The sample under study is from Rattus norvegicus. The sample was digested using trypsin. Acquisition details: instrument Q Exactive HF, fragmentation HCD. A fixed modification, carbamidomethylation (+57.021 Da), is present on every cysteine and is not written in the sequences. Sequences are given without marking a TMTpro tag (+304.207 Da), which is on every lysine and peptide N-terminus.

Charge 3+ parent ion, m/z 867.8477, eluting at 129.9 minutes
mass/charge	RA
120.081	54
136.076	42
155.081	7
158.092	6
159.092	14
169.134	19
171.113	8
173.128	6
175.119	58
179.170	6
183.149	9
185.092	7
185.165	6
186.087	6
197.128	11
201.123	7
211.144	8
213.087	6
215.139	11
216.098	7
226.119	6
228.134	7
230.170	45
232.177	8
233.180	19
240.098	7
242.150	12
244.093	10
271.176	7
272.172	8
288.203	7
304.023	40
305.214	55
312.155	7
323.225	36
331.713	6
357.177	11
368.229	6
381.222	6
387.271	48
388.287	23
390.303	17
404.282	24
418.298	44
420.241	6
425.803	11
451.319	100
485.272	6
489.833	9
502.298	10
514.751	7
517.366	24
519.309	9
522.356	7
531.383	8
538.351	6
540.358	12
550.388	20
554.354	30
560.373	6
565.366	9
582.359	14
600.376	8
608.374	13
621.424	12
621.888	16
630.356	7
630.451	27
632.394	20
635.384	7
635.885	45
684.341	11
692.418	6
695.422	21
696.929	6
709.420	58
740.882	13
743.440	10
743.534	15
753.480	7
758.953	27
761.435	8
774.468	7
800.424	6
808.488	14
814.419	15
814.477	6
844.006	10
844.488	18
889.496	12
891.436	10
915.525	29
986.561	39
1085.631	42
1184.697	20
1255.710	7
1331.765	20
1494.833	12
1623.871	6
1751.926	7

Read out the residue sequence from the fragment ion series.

Precursor m/z 867.8477, charge 3+, neutral mass 2600.521 Da.

y ladder from the C-terminus, baseline water + proton = 19.018:
y1 175.119: +156.101 = R
y2 288.203: +113.084 = L/I
y3 387.271: +99.068 = V
y4 502.298: +115.027 = D
y5 630.356: +128.058 = Q
y6 743.440: +113.084 = L/I
y7 844.488: +101.048 = T
y8 915.525: +71.037 = A
y9 986.561: +71.036 = A
y10 1085.631: +99.070 = V
y11 1184.697: +99.066 = V
y12 1331.765: +147.068 = F
y13 1494.833: +163.068 = Y
y14 1623.871: +129.038 = E
y15 1751.926: +128.055 = Q
From the last y ion to the whole peptide (MH+): 849.60 = maybe K(+304.21) + L/I, after taking off the terminal +304.21; order not shown

Result: [849.60 Da]QEYFVVAATLQDVLR, incomplete where a mass is shown. L = Leu or Ile.

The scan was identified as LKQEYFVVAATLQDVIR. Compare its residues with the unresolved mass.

The gap of 849.60 is (+304.21)-LK(+304.21), calculated 849.593.
Whole peptide: calculated 2600.519 Da, measured 2600.521.

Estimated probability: 0.99
Interpreted peaks:
* 120.081 = Imm-F
* 136.076 = Imm-Y
* 158.092 = y1-NH3
* 171.113 = internal-VA
* 175.119 = y1
* 197.128 = internal-TL-H2O
* 215.139 = internal-TL
* 216.098 = internal-QD-CO
* 242.150 = internal-LQ
* 244.093 = internal-QD
* 271.176 = y2-NH3
* 288.203 = y2
* 305.214 = whole tag
* 357.177 = internal-LQD
* 387.271 = y3
* 390.303 = a1
* 418.298 = b1
* 425.803 = b2++
* 485.272 = y4-NH3
* 489.833 = b3++
* 502.298 = y4
* 554.354 = b4++
* 630.356 = y5
* 635.885 = b5++
* 709.420 = b6++
* 743.440 = y6
* 758.953 = b7++
* 808.488 = b8++
* 844.006 = b9++
* 844.488 = y7
* 915.525 = y8
* 986.561 = y9
* 1085.631 = y10
* 1184.697 = y11
* 1331.765 = y12
* 1494.833 = y13
* 1623.871 = y14
* 1751.926 = y15